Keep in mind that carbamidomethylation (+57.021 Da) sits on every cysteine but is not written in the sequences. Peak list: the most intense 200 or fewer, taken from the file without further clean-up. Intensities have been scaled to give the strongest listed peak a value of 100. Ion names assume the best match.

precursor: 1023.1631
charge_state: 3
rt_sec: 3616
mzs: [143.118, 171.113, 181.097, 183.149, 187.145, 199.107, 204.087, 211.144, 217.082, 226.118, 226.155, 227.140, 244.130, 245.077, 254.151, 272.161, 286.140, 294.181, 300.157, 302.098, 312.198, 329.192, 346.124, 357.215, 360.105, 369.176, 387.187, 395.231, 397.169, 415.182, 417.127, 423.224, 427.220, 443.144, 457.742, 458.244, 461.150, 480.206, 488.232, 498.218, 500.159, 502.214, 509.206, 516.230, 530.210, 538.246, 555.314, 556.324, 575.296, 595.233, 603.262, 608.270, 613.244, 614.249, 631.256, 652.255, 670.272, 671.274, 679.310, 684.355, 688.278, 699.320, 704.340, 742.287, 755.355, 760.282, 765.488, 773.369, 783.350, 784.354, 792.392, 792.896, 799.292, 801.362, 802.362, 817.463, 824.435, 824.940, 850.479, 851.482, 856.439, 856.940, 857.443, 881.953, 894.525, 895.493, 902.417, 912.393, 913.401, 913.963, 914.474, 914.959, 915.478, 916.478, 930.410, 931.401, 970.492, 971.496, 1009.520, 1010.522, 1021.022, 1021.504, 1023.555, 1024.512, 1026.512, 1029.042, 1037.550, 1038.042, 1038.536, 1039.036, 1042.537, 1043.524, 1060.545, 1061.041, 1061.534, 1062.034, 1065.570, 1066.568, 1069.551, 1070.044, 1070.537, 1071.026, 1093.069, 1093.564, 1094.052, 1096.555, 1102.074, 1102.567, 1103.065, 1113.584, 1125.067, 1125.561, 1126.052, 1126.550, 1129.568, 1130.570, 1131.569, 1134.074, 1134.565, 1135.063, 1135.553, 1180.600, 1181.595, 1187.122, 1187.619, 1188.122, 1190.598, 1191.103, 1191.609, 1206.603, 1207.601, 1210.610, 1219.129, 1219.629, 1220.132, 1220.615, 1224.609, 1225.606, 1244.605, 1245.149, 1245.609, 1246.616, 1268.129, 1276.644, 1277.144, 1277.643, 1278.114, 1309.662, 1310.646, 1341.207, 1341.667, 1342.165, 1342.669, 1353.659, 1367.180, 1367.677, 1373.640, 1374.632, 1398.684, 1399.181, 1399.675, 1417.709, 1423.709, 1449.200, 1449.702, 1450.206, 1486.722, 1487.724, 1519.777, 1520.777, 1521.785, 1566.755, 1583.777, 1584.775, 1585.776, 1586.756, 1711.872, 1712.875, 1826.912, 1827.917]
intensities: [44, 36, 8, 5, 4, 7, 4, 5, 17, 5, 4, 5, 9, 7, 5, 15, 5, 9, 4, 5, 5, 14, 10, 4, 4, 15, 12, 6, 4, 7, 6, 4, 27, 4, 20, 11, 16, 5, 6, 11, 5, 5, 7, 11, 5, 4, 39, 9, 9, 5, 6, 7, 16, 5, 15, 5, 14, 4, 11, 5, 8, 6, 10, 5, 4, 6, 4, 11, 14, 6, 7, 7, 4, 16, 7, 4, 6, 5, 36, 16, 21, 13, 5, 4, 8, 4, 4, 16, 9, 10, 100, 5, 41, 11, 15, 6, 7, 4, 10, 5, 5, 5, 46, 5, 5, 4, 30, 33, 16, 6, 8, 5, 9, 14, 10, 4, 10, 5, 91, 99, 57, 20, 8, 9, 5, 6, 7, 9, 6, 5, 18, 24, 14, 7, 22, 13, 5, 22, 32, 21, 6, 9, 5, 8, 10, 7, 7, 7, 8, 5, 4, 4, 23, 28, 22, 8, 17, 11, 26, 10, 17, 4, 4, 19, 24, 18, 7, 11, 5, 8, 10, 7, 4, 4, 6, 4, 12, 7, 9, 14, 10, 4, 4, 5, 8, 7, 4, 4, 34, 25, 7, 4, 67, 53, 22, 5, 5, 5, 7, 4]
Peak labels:
143.118  a2
171.113  b2
181.097  int(PT-H2O)
183.149  int(PL-CO)
199.107  int(PT)
211.144  int(PL)
217.082  int(TD)
226.118  int(QP)
226.155  int(KP)
244.130  int(DK)
245.077  int(DE)
254.151  b3-H2O
272.161  b3
286.140  int(DGL)
300.157  int(GLE)
302.098  int(EDG)
329.192  y3
346.124  int(TDE)
357.215  int(IDK)
360.105  int(DED)
369.176  b4-H2O
387.187  b4
415.182  int(EDGL)
417.127  int(DEDG)
427.220  int(PTID)
457.742  y8²⁺
458.244  y8²⁺ iso1
461.150  int(TDED)
488.232  a5
498.218  b5-H2O
516.230  b5
555.314  int(PTIDK)
575.296  y5
603.262  a6
613.244  b6-H2O
614.249  b6-H2O iso1
631.256  b6
670.272  b7-H2O
671.274  b7-H2O iso1
688.278  b7
704.340  y6
773.369  a8
783.350  b8-H2O
784.354  b8-H2O iso1
792.392  y14²⁺
792.896  y14²⁺ iso1
801.362  b8
802.362  b8 iso1
824.435  y15-CH4SO²⁺
824.940  y15-CH4SO²⁺ iso1
850.479  y8-CH4SO
851.482  y8-CH4SO iso1
856.439  y15²⁺
856.940  y15²⁺ iso1
857.443  y15²⁺ iso2
881.953  y16-CH4SO²⁺
902.417  a9
912.393  b9-H2O
913.401  b9-H2O iso1
913.963  y16²⁺
914.474  y8
915.478  y8 iso1
916.478  y8 iso2
930.410  b9
970.492  y17²⁺
1021.022  y18²⁺
1037.550  y19-CH4SO²⁺
1038.042  y19-CH4SO²⁺ iso1
1038.536  y19-CH4SO²⁺ iso2
1039.036  y19-CH4SO²⁺ iso3
1042.537  y9
1060.545  y19-H2O²⁺
1061.041  y19-NH3²⁺
1061.534  y19-NH3²⁺ iso1
1062.034  y19-NH3²⁺ iso2
1065.570  y10-CH4SO
1066.568  y10-CH4SO iso1
1069.551  y19²⁺
1070.044  y19²⁺ iso1
1070.537  y19²⁺ iso2
1102.074  y20-CH4SO²⁺
1102.567  y20-CH4SO²⁺ iso1
1103.065  y20-CH4SO²⁺ iso2
1125.067  y20-H2O²⁺
1125.561  y20-H2O²⁺ iso1
1129.568  y10
1130.570  y10 iso1
1131.569  y10 iso2
1134.074  y20²⁺
1180.600  y11-CH4SO
1181.595  y11-CH4SO iso1
1187.122  y22-CH4SO²⁺
1187.619  y22-CH4SO²⁺ iso1
1188.122  y22-CH4SO²⁺ iso2
1190.598  y21²⁺
1191.103  y21²⁺ iso1
1191.609  y21²⁺ iso2
1210.610  y22-NH3²⁺
1219.129  y22²⁺
1219.629  y22²⁺ iso1
1220.132  y22²⁺ iso2
1244.605  y11
1245.609  y11 iso1
1246.616  y11 iso2
1268.129  y23-NH3²⁺
1276.644  y23²⁺
1277.144  y23²⁺ iso1
1277.643  y23²⁺ iso2
1373.640  y12
1374.632  y12 iso1
1398.684  b26²⁺
1399.181  b26²⁺ iso1
1399.675  b26²⁺ iso2
1449.200  y26²⁺
1449.702  y26²⁺ iso1
1450.206  y26²⁺ iso2
1486.722  y13
1487.724  y13 iso1
1519.777  y14-CH4SO
1520.777  y14-CH4SO iso1
1521.785  y14-CH4SO iso2
1566.755  y14-NH3
1583.777  y14
1584.775  y14 iso1
1585.776  y14 iso2
1711.872  y15
1712.875  y15 iso1
1826.912  y16
1827.917  y16 iso1
Top candidate: GLTDEDGLEPTIDKPLEDSQPLEM(ox)VGPR
Match confidence: firm, 99%
Molecular formula: C130H211N33O50S; Bond coverage: 23 of 27; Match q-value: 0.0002; From protein: Inter-alpha-trypsin inhibitor heavy chain H1 (Itih1, Q61702); Organism: Mus musculus; Order not shown by the fragments: G1-L2, P21-L22, M24-V25, P27-R28

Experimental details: organism=Mus musculus. Sample conditions: genotype: wild type; material: platelet releasate; treatment: thrombin 0.5 U/ml; time: 5 min; sex: male. Enzyme used for proteolysis: trypsin. Precursors were fragmented using HCD; instrument: Q Exactive HF.